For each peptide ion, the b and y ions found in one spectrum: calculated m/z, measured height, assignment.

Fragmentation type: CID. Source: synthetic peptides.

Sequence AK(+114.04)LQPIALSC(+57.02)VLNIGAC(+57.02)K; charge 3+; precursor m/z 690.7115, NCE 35
(307.143 21) [y2] | (314.182 4) [b2] | (326.692 2) [b5 2+] | (378.181 59) [y3] | (383.235 3) [b6 2+] | (388.210 3) [y7 2+] | (418.753 6) [b7 2+] | (427.266 9) [b3]
(435.202 87) [y4] | (437.744 3) [y8 2+] | (475.295 15) [b8 2+] | (517.760 9) [y9 2+] | (518.811 17) [b9 2+] | (548.286 28) [y5] | (555.325 20) [b4] | (561.276 14) [y10 2+]
(598.826 14) [b10 2+] | (617.818 15) [y11 2+] | (648.361 21) [b11 2+] | (652.378 9) [b5] | (653.336 9) [y12 2+] | (662.329 63) [y6] | (704.903 8) [b12 2+] | (709.878 2) [y13 2+]
(758.405 25) [y14 2+] | (761.924 12) [b13 2+] | (765.462 11) [b6] | (775.413 44) [y7] | (818.466 38) [b14 2+] | (822.434 4) [y15 2+] | (836.499 16) [b7] | (846.977 100) [b15 2+]
(874.482 24) [y8] | (882.495 38) [b16 2+] | (949.583 13) [b8] | (962.511 31) [b17 2+] | (1034.512 13) [y9] | (1036.615 7) [b9] | (1121.544 9) [y10] | (1196.646 2) [b10]
(1234.628 3) [y11] | (1295.714 1) [b11] | (1305.665 1) [y12]

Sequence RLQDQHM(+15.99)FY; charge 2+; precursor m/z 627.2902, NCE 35
(329.150 5) [y2] | (389.701 32) [b6 2+] | (398.251 4) [b3] | (463.219 100) [b7 2+] | (476.185 10) [y3] | (513.278 72) [b4] | (536.753 72) [b8 2+] | (549.240 1) [y8 2+]
(613.244 6) [y4] | (641.337 15) [b5] | (741.302 16) [y5] | (778.395 34) [b6] | (856.329 3) [y6] | (925.431 7) [b7]

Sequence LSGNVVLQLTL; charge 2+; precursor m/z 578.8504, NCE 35
(233.150 19) [y2] | (372.188 20) [b4] | (471.256 45) [b5] | (570.325 95) [b6] | (686.445 100) [y6] | (785.513 34) [y7] | (811.467 1) [b8] | (924.551 57) [b9]

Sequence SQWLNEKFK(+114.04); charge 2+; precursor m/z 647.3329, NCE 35
(216.098 16) [b2] | (261.156 5) [y1] | (390.206 3) [y5 2+] | (402.177 17) [b3] | (515.261 23) [b4] | (517.259 11) [b8 2+] | (536.319 5) [y3] | (539.788 40) [y7 2+]
(603.817 17) [y8 2+] | (629.304 100) [b5] | (665.362 14) [y4] | (758.347 11) [b6] | (779.405 29) [y5] | (886.442 2) [b7] | (892.489 25) [y6] | (1033.510 2) [b8]
(1078.568 60) [y7]

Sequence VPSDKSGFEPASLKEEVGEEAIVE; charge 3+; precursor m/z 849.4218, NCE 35
(247.129 2) [y2] | (474.227 1) [b9 2+] | (558.272 1) [b11 2+] | (658.330 2) [b13 2+] | (722.378 2) [b14 2+] | (746.357 2) [y7] | (786.899 1) [b15 2+] | (900.954 17) [b17 2+]
(929.465 2) [b18 2+] | (947.447 2) [b9] | (993.986 10) [b19 2+] | (1044.500 3) [b10] | (1058.508 9) [b20 2+] | (1094.026 52) [b21 2+] | (1150.568 100) [b22 2+] | (1200.102 13) [b23 2+]